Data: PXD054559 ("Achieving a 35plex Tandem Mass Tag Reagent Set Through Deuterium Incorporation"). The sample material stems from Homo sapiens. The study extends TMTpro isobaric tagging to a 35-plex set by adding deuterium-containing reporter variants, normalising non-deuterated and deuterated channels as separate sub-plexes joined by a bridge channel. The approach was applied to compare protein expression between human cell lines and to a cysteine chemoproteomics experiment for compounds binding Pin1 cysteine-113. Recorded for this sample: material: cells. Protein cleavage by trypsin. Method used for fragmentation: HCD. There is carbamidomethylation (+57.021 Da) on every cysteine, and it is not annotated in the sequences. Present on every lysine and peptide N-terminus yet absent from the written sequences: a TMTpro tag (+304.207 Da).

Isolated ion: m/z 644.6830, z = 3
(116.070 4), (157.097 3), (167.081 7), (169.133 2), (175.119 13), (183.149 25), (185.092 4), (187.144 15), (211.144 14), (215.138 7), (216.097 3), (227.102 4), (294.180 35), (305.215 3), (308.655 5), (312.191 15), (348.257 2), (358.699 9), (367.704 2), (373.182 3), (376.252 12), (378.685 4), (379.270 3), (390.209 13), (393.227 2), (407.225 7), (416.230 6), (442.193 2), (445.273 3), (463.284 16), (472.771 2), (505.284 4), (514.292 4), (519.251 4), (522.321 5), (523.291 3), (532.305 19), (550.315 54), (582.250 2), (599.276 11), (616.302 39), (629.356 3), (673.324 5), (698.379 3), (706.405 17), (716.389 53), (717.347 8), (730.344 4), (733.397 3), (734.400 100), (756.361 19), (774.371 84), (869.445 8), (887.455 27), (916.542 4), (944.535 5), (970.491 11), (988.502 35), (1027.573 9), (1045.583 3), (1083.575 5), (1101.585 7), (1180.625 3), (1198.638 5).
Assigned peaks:
m/z 157.097: internal SP-CO
m/z 167.081: internal SP-H2O
m/z 175.119: y1
m/z 183.149: internal PL-CO
m/z 185.092: internal SP
m/z 187.144: internal LT-CO
m/z 211.144: internal PL
m/z 215.138: internal LT
m/z 216.097: internal SQ
m/z 227.102: internal PE
m/z 294.180: internal PLT-H2O
m/z 305.215: tag ion
m/z 308.655: y5++
m/z 312.191: internal PLT
m/z 348.257: a1
m/z 373.182: y3-NH3
m/z 376.252: b1
m/z 378.685: y7-H2O++
m/z 390.209: y3
m/z 442.193: internal PESQ
m/z 445.273: b2-H2O
m/z 463.284: b2
m/z 519.251: y4
m/z 522.321: a3
m/z 532.305: b3-H2O
m/z 550.315: b3
m/z 599.276: y5-NH3
m/z 616.302: y5
m/z 629.356: b4-H2O
m/z 706.405: a5
m/z 716.389: b5-H2O
m/z 717.347: y6
m/z 734.400: b5
m/z 756.361: y7-H2O
m/z 774.371: y7
m/z 869.445: y8-H2O
m/z 887.455: y8
m/z 916.542: a7
m/z 944.535: b7
m/z 970.491: y9-H2O
m/z 988.502: y9
m/z 1027.573: b8-H2O
m/z 1045.583: b8
m/z 1083.575: y10-H2O
m/z 1101.585: y10
m/z 1180.625: y11-H2O
m/z 1198.638: y11
Putative peptide: ASSPSPLTIGTPESQR (99%)
Molecular formula: C76[13C]7H139N21[15N]2O29; Calculated mass: 1931.0285 Da; Bond coverage: 13 of 15; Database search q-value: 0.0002; Protein's organism: Homo sapiens; Order taken from the database: P4-S5, S14-Q15